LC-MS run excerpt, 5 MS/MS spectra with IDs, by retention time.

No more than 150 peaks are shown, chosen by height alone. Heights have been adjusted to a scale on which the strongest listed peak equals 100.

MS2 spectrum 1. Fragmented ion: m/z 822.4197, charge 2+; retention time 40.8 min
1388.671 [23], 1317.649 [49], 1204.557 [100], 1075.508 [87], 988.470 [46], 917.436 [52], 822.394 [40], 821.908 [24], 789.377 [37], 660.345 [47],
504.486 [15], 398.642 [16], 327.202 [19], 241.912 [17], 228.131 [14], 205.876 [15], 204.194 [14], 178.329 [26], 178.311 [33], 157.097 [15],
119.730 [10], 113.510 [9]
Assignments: 660.345 y_7+, 789.377 y_8+, 917.436 y_9+, 988.470 y_10+, 1075.508 y_11+, 1204.557 y_12+, 1317.649 y_13+, 1388.671 y_14+, 157.097 b_2+, 327.202 b_4+
Proposed sequence: VGVALESAQEGGSNAVR
How sure: secure
Modified residues: none | Monoisotopic mass: 1642.8275 Da | Precursor error: -1.6 ppm | Protein match: P-loop containing nucleoside triphosphate hydrolase protein (FGENESH: predicted gene_2.371, A0A0K3CDV6) | Observed mass: 1642.825 Da

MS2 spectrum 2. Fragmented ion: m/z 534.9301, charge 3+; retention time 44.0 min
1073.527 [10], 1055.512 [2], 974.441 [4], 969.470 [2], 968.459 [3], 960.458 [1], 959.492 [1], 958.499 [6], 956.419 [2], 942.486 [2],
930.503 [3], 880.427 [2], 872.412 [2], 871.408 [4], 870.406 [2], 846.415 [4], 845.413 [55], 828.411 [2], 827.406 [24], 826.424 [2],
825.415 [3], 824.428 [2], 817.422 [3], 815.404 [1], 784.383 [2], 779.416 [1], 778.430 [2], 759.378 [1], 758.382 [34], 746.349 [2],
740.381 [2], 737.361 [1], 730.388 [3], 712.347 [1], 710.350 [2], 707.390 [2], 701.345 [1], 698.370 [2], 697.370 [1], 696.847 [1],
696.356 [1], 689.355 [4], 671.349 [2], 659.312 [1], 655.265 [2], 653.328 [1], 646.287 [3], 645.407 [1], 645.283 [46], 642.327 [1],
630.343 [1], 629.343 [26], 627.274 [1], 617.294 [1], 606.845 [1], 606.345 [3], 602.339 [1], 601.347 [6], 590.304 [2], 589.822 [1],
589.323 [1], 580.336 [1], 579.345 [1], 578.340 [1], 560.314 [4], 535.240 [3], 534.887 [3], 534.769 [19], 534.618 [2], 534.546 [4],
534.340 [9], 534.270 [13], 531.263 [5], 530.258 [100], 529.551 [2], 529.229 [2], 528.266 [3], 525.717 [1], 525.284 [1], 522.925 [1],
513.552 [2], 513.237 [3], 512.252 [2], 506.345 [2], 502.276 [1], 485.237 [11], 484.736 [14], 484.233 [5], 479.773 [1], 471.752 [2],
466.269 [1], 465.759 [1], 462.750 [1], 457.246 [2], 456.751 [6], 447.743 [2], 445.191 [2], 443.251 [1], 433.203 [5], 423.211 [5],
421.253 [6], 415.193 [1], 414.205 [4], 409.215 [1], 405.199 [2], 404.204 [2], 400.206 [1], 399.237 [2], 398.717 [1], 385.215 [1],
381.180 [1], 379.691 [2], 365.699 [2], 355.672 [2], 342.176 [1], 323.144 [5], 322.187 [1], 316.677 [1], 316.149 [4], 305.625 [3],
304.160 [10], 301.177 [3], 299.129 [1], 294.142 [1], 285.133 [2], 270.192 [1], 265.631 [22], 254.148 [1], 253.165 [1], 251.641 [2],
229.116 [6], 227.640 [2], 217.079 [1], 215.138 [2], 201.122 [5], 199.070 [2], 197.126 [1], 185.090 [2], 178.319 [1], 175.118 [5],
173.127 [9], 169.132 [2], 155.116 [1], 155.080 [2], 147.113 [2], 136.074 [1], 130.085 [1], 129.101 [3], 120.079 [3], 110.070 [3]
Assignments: 175.118 y_1+, 304.160 y_2+, 433.203 y_3+, 530.258 y_4+, 265.631 y_4++, 645.283 y_5+, 323.144 y_5++, 974.441 y_8+, 270.192 b_2+, 399.237 b_3+, 629.343 b_5+, 758.382 b_6+, 379.691 b_6++, 845.413 b_7+, 423.211 b_7++, 958.499 b_8+, 1073.527 b_9+, 415.193 y_3-H2O+, 627.274 y_5-H2O+, 956.419 y_8-H2O+, 253.165 b_2-NH3+, 740.381 b_6-H2O+, 827.406 b_7-H2O+, 414.205 b_7-H2O++, 1055.512 b_9-H2O+, 528.266 b_9-H2O++, 601.347 a_5+, 730.388 a_6+, 817.422 a_7+, 930.503 a_8+, 173.127 internal-SI-CO, 201.122 internal-SI, 229.116 internal-VE, 316.149 internal-VES, 445.191 internal-ESID, 531.263 y_4+ isotope, 630.343 b_5+ isotope, 646.287 y_5+ isotope, 759.378 b_6+ isotope, 828.411 b_7-H2O+ isotope, 846.415 b_7+ isotope
Proposed sequence: IREMVESIDPEER
How sure: secure
Modified residues: none | Monoisotopic mass: 1601.7719 Da | Precursor error: -2.2 ppm | Observed mass: 1601.768 Da

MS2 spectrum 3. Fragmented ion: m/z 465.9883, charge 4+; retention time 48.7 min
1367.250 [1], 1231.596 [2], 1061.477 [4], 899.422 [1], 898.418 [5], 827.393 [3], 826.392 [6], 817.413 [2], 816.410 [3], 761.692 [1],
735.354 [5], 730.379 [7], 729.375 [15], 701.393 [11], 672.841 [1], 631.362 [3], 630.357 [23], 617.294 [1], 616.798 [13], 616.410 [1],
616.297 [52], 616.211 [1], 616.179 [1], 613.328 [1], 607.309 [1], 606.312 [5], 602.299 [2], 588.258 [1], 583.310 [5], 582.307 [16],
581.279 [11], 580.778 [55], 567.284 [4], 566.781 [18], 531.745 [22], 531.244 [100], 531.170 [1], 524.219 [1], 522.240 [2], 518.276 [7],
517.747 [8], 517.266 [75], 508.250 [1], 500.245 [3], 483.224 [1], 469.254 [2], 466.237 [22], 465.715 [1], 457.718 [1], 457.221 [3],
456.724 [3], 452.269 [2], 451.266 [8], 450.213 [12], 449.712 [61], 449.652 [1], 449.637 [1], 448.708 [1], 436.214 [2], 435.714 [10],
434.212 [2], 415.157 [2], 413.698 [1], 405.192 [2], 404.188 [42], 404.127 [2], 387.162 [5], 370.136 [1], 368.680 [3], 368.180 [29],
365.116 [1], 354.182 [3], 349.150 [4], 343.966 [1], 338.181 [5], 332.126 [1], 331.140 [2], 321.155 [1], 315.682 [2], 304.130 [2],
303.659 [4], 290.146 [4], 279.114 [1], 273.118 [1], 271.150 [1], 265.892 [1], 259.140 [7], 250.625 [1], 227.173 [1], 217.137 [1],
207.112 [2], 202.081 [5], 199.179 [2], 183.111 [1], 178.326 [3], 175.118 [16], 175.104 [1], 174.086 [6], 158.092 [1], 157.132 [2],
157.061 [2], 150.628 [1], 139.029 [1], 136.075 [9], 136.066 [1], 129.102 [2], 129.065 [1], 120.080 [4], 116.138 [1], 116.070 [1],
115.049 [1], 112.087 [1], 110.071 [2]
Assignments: 175.118 y_1+, 290.146 y_2+, 404.188 y_3+, 259.140 y_4++, 630.357 y_5+, 315.682 y_5++, 701.393 y_6+, 271.150 b_2+, 469.254 b_4+, 606.312 b_5+, 303.659 b_5++, 735.354 b_6+, 368.180 b_6++, 898.418 b_7+, 449.712 b_7++, 1061.477 b_8+, 531.244 b_8++, 580.778 b_9++, 1231.596 b_10+, 616.297 b_10++, 672.841 b_11++, 729.375 b_12++, 158.092 y_1-NH3+, 273.118 y_2-NH3+, 387.162 y_3-NH3+, 500.245 y_4-NH3+, 250.625 y_4-NH3++, 613.328 y_5-NH3+, 522.240 b_8-H2O++, 110.071 H immonium, 112.087 R-NH3 immonium, 136.075 Y immonium, 368.680 b_6++ isotope, 405.192 y_3+ isotope, 450.213 b_7++ isotope, 531.745 b_8++ isotope, 581.279 b_9++ isotope, 616.798 b_10++ isotope, 631.362 y_5+ isotope, 899.422 b_7+ isotope
Proposed sequence: RNPTHEYYVAILNDR
How sure: secure
Modified residues: none | Monoisotopic mass: 1859.9278 Da | Precursor error: -2.0 ppm | Observed mass: 1859.924 Da

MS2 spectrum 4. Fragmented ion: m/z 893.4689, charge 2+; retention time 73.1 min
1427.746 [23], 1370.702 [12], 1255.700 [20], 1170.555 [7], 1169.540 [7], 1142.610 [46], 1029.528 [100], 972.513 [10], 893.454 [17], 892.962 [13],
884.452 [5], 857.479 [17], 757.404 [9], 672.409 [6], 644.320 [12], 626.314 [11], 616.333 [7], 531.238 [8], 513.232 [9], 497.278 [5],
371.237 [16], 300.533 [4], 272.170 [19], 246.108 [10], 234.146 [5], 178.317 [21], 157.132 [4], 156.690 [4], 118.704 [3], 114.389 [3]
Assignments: 272.170 y_2+, 371.237 y_3+, 672.409 y_6+, 857.479 y_8+, 972.513 y_9+, 1029.528 y_10+, 1142.610 y_11+, 1255.700 y_12+, 1370.702 y_13+, 1427.746 y_14+, 246.108 b_3+, 531.238 b_6+, 644.320 b_7+, 757.404 b_8+, 513.232 b_6-H2O+, 626.314 b_7-H2O+, 884.452 parent-H2O++
Proposed sequence: TGSLGDLIGDANTTVVPR
How sure: secure
Modified residues: none | Monoisotopic mass: 1784.9268 Da | Precursor error: -2.0 ppm | Observed mass: 1784.923 Da

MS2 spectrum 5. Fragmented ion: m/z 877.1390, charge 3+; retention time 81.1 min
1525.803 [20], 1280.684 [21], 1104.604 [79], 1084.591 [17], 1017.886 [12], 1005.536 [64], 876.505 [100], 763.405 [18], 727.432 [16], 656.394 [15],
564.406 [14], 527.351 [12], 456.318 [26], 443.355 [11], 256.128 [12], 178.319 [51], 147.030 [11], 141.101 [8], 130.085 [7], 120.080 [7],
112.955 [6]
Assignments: 456.318 y_4+, 527.351 y_5+, 656.394 y_6+, 727.432 y_7+, 1084.591 y_10+, 1525.803 y_15+, 763.405 y_15++, 1005.536 b_9+, 1104.604 b_10+, 130.085 y_1-NH3+, 120.080 b_2-NH3++, 256.128 internal-PAS
Proposed sequence: RVLSAYSIDVPASSVEDLAEAPIVK
How sure: probable
Modified residues: none | Monoisotopic mass: 2628.4010 Da | Precursor error: -2.2 ppm | Observed mass: 2628.395 Da

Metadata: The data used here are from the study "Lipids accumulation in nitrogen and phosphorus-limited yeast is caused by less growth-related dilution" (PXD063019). The study's record names Yarrowia lipolytica and Rhodotorula toruloides. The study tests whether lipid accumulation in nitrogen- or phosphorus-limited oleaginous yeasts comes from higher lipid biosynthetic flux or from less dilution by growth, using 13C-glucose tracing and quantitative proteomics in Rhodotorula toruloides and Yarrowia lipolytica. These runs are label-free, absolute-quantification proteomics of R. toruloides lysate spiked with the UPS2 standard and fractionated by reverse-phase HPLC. Sample details: strain: IFO0880; material: cells; method: label-free data-dependent acquisition, Orbitrap Fusion Lumos. The peptides come from proteins digested with trypsin. Fragmentation used: HCD.